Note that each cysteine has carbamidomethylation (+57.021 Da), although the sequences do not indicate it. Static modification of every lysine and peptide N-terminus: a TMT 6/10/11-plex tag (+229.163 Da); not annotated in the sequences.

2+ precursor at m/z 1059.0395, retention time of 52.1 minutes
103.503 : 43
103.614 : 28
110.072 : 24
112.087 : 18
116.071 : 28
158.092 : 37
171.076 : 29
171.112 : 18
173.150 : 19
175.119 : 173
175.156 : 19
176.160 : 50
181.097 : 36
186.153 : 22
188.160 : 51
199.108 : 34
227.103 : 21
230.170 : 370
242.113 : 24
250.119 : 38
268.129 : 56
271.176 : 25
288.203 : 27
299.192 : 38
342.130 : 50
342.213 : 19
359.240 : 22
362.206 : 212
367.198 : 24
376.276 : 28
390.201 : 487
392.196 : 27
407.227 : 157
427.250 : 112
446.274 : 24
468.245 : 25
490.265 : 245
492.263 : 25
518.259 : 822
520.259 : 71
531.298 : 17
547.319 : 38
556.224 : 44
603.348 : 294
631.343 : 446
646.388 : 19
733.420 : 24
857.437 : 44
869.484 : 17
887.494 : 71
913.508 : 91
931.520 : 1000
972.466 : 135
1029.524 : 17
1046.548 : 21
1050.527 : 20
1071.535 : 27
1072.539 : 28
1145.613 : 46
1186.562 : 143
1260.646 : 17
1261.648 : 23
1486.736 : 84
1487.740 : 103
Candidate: CQLPEDVDPTSVTSALR 99%
PTMs: only the fixed ones
Error: -1.4 ppm
Matched intensity: 84%
Species: Mus musculus
Measured neutral mass: 2116.064 Da
Assignments:
y1 +R: 175.12
y2 +L: 288.20
y3 +A: 359.24
y4 +S: 446.27
y5 +T: 547.32
y6 +V: 646.39
y7 +S: 733.42
y9 +PT: 931.52
y10 +D: 1046.55
y11 +V: 1145.61
y12 +D: 1260.65
y14 +PE: 1486.74
b1 +C: 390.20
b2 +Q: 518.26
b3 +L: 631.34
b5 +PE: 857.44
b6 +D: 972.47
b7 +V: 1071.54
b8 +D: 1186.56
y1-NH3: 158.09
y2-NH3: 271.18
y3-NH3: 342.21
y9-H2O: 913.51
y10-NH3: 1029.52
a1: 362.21
a2: 490.27
a3: 603.35
prec-NH3++: 1050.53
int. PT-CO: 171.11
int. PT-H2O: 181.10
int. PT: 199.11
int. PE: 227.10
int. PED: 342.13
int. QLPE: 468.25
int. PEDVD: 556.22
immonium R-NH3: 112.09
intact tag: 230.17
b7 isotope: 1072.54
y12 isotope: 1261.65
y14 isotope: 1487.74

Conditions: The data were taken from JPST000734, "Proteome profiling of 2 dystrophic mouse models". Biological source: Mus musculus. Sample conditions: strain: C57BL/6 background; material: tibialis anterior muscle; health: mixed: healthy and Duchenne muscular dystrophy models; time: 16 weeks of age; multiplexed genotypes: wild type, mdx, mdx52 (3 mice each); fraction: IEF fraction 14. The protein sample was treated with trypsin for digestion. MS/MS on Q Exactive, fragmentation by HCD.